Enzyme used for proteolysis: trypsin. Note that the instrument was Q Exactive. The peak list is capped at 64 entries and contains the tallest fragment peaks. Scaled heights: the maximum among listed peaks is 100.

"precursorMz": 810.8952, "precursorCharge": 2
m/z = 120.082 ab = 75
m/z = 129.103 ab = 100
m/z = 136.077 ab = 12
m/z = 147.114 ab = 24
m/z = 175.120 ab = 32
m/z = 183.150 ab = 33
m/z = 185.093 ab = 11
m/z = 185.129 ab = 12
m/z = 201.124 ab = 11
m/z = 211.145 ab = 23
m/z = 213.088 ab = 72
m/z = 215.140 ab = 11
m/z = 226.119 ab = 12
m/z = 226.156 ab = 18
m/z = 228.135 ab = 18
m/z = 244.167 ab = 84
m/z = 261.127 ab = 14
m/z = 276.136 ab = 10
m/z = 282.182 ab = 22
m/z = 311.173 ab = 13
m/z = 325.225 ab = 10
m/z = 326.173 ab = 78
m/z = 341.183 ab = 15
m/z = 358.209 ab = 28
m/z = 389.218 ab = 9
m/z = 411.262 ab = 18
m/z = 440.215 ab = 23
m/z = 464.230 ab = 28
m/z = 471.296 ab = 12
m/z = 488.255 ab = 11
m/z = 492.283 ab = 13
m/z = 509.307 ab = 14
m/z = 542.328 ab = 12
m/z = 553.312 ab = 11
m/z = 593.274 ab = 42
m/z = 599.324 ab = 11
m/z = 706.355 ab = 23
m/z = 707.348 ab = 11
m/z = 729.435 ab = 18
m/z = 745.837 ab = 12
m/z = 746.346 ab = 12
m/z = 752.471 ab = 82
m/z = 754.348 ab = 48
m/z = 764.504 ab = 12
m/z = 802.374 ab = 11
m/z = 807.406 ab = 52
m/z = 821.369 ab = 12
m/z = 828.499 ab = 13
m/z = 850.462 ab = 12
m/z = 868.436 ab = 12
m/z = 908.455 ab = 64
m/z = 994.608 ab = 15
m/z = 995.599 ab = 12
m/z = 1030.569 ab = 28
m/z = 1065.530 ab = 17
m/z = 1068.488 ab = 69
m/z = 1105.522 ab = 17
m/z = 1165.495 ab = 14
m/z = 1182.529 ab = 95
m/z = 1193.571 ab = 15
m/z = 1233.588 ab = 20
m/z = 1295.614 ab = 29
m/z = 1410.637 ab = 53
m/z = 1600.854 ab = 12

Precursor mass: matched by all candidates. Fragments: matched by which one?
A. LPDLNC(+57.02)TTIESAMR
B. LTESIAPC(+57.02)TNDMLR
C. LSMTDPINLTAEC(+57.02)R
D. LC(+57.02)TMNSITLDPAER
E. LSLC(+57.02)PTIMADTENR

A, which is LPDLNC(+57.02)TTIESAMR. b and y ions matched: 13 for A, 3 for B, 3 for C, 2 for D and 3 for E.

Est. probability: 99%
What each peak is:
ion	m/z
y1	175.120
a2	183.150
int(PD-CO)	185.093
b2	211.145
int(PD)	213.088
int(TI)	215.140
int(LN)	228.135
b3	326.173
int(PDLN)	440.215
y4	464.230
y5	593.274
y6	706.355
y13-NH3²⁺	745.837
y13²⁺	754.348
precursor-NH3²⁺	802.374
y7	807.406
y8	908.455
y9	1068.488
y10-NH3	1165.495
y10	1182.529
y11	1295.614
y12	1410.637